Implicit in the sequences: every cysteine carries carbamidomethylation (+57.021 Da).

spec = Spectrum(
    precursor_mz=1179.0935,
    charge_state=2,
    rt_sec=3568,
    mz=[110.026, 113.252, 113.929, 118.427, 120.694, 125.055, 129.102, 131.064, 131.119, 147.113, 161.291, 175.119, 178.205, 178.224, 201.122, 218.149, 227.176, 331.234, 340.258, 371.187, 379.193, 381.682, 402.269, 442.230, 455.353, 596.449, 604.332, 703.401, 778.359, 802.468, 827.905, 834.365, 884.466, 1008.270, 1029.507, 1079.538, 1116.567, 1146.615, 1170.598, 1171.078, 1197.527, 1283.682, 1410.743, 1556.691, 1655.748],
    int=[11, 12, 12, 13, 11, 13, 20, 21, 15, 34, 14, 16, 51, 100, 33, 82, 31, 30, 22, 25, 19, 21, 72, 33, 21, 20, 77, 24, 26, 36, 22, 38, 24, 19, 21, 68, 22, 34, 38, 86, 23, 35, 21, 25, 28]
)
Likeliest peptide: SITSAMNELQHDLDVVSDALAK 90%
Explained intensity: 40%
Bonds covered: 10 of 21
Precursor neutral mass: 2356.172 Da
Residues whose order the peaks leave open: S1-I2, T3-E8, Q10-D14, S17-D18
Matched peaks:
129.102,y1-H2O
147.113,y1
201.122,b2
218.149,y2
331.234,y3
371.187,b4-H2O
402.269,y4
442.230,b5-H2O
604.332,y6
703.401,y7
778.359,b14(2+)
802.468,y8
827.905,b15(2+)
834.365,b8
1410.743,y13

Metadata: The sample: run type: standard; material: synthetic tryptic peptide pool. MS instrument: Orbitrap Fusion ETD | fragmentation: HCD. No biological sample was used; the peptides were synthesised.